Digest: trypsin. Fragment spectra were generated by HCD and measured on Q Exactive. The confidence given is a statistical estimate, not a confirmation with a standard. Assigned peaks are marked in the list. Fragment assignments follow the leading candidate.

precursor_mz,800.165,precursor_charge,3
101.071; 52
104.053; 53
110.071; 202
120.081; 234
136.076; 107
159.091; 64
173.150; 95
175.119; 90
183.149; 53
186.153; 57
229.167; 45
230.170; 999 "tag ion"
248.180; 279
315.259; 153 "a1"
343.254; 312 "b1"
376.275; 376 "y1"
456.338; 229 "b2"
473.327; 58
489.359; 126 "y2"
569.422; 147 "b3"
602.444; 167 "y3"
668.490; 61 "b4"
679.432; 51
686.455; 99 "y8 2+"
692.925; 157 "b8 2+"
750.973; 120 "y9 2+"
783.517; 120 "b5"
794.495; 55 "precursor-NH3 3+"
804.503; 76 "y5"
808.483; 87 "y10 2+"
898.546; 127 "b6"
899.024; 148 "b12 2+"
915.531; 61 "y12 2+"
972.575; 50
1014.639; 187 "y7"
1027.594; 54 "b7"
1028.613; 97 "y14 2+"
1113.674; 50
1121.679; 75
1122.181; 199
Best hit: (tmt)-ILIVDDEK(tmt)PISDIIK(tmt), probability 99%
Elemental formula: C102[13C]12H195N20[15N]3O31 | Explained intensity: 69% | Bond coverage: 12 of 14 | Stretches of unproven order: P9-I10, S11-D12